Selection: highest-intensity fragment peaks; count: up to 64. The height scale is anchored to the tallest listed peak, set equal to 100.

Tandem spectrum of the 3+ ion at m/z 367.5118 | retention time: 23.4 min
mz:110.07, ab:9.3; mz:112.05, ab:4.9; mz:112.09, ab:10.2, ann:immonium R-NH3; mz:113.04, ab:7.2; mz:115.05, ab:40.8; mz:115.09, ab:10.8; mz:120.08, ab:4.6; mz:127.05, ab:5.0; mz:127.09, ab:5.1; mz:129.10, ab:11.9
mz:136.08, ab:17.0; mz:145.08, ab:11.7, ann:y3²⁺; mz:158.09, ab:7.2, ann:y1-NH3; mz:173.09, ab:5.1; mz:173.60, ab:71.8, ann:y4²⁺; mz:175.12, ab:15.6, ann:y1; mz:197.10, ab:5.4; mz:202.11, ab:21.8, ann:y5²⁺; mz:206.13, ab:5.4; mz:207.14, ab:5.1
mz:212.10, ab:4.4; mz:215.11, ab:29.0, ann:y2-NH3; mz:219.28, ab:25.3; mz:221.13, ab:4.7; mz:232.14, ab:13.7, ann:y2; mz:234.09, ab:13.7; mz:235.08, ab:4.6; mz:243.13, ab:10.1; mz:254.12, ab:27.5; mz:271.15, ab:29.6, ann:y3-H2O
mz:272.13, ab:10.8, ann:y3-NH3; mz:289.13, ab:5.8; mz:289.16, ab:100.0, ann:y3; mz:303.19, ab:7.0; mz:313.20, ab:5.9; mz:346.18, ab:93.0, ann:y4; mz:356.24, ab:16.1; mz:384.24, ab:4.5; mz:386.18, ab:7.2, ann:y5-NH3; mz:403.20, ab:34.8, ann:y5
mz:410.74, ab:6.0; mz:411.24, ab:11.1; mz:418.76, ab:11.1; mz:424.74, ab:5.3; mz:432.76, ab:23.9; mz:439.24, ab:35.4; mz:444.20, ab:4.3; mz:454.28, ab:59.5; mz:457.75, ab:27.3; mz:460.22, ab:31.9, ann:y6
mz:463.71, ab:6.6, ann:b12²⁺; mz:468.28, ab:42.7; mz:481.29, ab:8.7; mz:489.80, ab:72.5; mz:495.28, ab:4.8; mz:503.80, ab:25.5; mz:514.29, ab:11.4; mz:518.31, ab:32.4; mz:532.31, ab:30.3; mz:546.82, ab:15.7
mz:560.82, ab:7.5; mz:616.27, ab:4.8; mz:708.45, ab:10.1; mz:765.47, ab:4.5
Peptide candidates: {"TPRGGGDGGGGGR": 0.99}
PTMs: none | Matched intensity: 41% | Bonds covered: 6 of 12 | Protein match: Heterogeneous nuclear ribonucleoprotein L-like (HNRNPLL, Q8WVV9) | Taxon: Homo sapiens | Precursor neutral mass: 1099.514 Da | Stretches of unproven order: T1-D7

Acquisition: Organism: Homo sapiens. Sample details: material: CD4+ T helper cells (TH0 culture); treatment: UV crosslinking; extract: oligo-dT RNA interactome capture eluate, RNase treated. The proteins underwent trypsin digestion. Precursors were fragmented using HCD; instrument: Q Exactive HF.